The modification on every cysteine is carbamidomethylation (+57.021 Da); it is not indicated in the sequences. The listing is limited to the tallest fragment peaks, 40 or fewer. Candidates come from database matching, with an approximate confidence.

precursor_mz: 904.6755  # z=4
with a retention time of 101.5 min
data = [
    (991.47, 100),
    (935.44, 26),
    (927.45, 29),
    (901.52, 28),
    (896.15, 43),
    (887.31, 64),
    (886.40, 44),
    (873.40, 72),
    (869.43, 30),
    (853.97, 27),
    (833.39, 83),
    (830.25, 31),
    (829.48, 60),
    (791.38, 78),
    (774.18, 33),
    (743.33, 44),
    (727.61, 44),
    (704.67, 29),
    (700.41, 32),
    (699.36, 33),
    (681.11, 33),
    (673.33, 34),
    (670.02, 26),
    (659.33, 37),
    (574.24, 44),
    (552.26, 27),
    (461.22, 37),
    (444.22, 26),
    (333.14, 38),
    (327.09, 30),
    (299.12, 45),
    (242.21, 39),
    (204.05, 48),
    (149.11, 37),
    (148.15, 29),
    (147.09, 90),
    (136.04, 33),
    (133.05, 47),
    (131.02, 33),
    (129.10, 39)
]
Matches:
1. YYEDKPEGGACAGVKEDLGACLLQSACVLQEGK (0.90)
Modifications: only the fixed ones | Chemical formula: C153H243N41O54S3 | Precursor mass error: +1.0 ppm | Intensity explained: 43% | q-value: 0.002 | Protein match: Cytochrome c oxidase assembly factor 5 (Coa5, Q99M07) | Protein positions: 4-36 | Observed mass: 3614.673 Da | Residues whose order the peaks leave open: E3-K5, P6-D17, L18-A20, C21-Q24, S25-A26
What each peak is:
- 129.10: y1-H2O
- 136.04: immonium Y
- 147.09: y1
- 204.05: y2
- 299.12: a2
- 327.09: b2
- 333.14: y3
- 444.22: y4-NH3
- 461.22: y4
- 574.24: y5
- 673.33: y6
- 699.36: b5
- 704.67: b20³⁺
- 833.39: y7
- 935.44: b17²⁺
- 991.47: y9

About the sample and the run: Sample source (organism): Mus musculus. Sample conditions: material: foetal testis; time: embryonic day 16.5; genotype: Spocd1 HA-tagged (Spocd1HA/+); treatment: benzonase; extract: anti-HA immunoprecipitation. Proteolysis: trypsin. The peptide ions were fragmented by HCD; the mass spectrometer was Orbitrap Fusion Lumos. Fragment m/z values are accurate only to about 0.5.